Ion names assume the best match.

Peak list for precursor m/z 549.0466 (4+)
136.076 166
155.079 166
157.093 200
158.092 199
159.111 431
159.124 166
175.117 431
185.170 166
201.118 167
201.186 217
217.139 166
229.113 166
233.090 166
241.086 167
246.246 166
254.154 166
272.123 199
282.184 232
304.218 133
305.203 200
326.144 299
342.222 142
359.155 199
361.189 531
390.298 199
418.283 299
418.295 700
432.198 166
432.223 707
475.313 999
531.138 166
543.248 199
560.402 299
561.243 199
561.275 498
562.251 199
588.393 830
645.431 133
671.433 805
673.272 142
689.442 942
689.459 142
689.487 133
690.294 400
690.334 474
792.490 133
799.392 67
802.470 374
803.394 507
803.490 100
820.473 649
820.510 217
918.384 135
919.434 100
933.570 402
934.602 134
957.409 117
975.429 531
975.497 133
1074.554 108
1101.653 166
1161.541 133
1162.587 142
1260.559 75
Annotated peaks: 158.092 [y1-NH3]; 175.117 [y1]; 272.123 [y5-H2O++]; 359.155 [internal SVGD]; 361.189 [y3]; 390.298 [a1]; 418.295 [b1]; 432.223 [y4]; 475.313 [b2]; 543.248 [y5-H2O]; 560.402 [a3]; 588.393 [b3]; 671.433 [b4-H2O]; 673.272 [y6-NH3]; 689.442 [b4]; 690.294 [y6]; 792.490 [a5]; 802.470 [b5-H2O]; 803.394 [y7]; 820.473 [b5]; 933.570 [b6]; 957.409 [y9-H2O]; 975.429 [y9]; 1101.653 [b8-H2O]; 1161.541 [y11]
Interpretation: (itraq8)-IGITMLVSVGDLEEAGER
Est. probability: 0.99
Elemental formula: C87[13C]7H161N24[15N]O32S
Calculated monoisotopic mass: 2192.1665 Da
Error: -4.2 ppm
Explained intensity: 60%
Bond coverage: 13 of 17
Neutral mass: 2192.157 Da

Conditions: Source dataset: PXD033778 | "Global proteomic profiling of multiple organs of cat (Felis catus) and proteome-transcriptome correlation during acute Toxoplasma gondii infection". Taxon: Felis catus. Conditions of this sample: time: 7 days post-infection. The sample was digested using trypsin. The instrument used was TripleTOF 5600.